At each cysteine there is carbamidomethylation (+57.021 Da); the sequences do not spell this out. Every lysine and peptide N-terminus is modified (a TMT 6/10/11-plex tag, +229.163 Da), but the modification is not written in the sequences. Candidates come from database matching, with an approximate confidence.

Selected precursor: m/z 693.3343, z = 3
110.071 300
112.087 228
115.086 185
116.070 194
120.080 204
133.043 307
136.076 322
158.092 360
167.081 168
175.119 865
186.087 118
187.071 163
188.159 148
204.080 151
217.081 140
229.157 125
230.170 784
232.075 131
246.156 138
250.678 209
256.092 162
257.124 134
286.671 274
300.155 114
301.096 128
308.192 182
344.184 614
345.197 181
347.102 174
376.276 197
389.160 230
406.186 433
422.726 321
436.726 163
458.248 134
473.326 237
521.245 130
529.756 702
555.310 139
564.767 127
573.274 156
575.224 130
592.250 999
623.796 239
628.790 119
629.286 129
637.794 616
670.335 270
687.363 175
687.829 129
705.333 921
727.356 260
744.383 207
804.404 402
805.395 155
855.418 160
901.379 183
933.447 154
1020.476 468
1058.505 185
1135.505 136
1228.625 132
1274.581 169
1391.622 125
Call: ARDDGQADSEVLGECAR - strong
Mods: only the fixed ones; Formula: C79[13C]4H137N26[15N]O33S; Calculated mass: 2076.9697 Da; Error: +5.4 ppm; Cleavages seen: 14 of 16; Protein: E3 ubiquitin-protein ligase RNF169 (RNF169, Q8NCN4); Species: Homo sapiens; Residues the ladder does not order: A1-R2, G13-E14
Peak labels:
110.071 300 ?
112.087 228 immonium R-NH3
115.086 185 ?
116.070 194 ?
120.080 204 ?
133.043 307 immonium C(cam)
136.076 322 ?
158.092 360 y1-NH3
167.081 168 ?
175.119 865 y1
186.087 118 internal GQ
187.071 163 internal AD
188.159 148 ?
204.080 151 internal CA-CO
217.081 140 internal SE
229.157 125 b2^2
230.170 784 tag ion
232.075 131 internal CA
246.156 138 y2
250.678 209 ?
256.092 162 ?
257.124 134 internal GQA
286.671 274 b3^2
300.155 114 internal LGE
301.096 128 ?
308.192 182 ?
344.184 614 b4^2
345.197 181 ?
347.102 174 internal GEC
376.276 197 ?
389.160 230 y3-NH3
406.186 433 y3
422.726 321 ?
436.726 163 b6^2
458.248 134 ?
473.326 237 ?
521.245 130 b8-NH3^2
529.756 702 b8^2
555.310 139 b3-NH3
564.767 127 ?
573.274 156 b9^2
575.224 130 y5-NH3
592.250 999 y5
623.796 239 ?
628.790 119 b10-H2O^2
629.286 129 b10-NH3^2
637.794 616 b10^2
670.335 270 b4-NH3
687.363 175 b4
687.829 129 ?
705.333 921 y6
727.356 260 b5-NH3
744.383 207 b5
804.404 402 y7
805.395 155 ?
855.418 160 b6-NH3
901.379 183 ?
933.447 154 y8
1020.476 468 y9
1058.505 185 b8
1135.505 136 y10
1228.625 132 ?
1274.581 169 b10
1391.622 125 y13

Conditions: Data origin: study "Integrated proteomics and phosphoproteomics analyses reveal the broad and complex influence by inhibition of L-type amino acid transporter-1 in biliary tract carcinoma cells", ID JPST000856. Sample organism: Homo sapiens. Sample details: strain: KKU-100; material: biliary tract cancer cells; extract: whole proteome. Digestion enzyme: trypsin. Acquired on Q Exactive.